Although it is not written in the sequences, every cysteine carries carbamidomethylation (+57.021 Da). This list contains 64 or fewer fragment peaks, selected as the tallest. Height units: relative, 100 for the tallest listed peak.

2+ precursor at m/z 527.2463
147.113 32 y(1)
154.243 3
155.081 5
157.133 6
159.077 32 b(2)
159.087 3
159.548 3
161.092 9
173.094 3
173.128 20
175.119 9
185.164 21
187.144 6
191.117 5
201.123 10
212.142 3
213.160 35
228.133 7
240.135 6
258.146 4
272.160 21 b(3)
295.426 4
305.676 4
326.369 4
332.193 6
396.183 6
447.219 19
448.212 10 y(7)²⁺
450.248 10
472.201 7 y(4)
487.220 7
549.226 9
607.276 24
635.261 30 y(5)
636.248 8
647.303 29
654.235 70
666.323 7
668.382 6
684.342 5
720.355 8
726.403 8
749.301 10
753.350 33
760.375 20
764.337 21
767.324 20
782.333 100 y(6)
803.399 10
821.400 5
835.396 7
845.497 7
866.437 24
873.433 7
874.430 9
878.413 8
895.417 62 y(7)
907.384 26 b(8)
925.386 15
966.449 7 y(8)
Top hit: SAIFYTSDK, carrying a sodium ion in place of a proton (+21.982 Da) at an undetermined site (confidence 90%)
Source protein: Peptide methionine sulfoxide reductase MsrA (msrA, A0A1Z3NAI8) | Organism: Bdellovibrio bacteriovorus

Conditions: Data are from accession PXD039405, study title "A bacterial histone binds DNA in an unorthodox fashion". Conditions of this sample: organism: Bdellovibrio bacteriovorus; material: cells; extract: whole cell extract; method: Q Exactive, HCD, 120 min gradient. Enzyme used for proteolysis: trypsin. Fragmentation technique: HCD.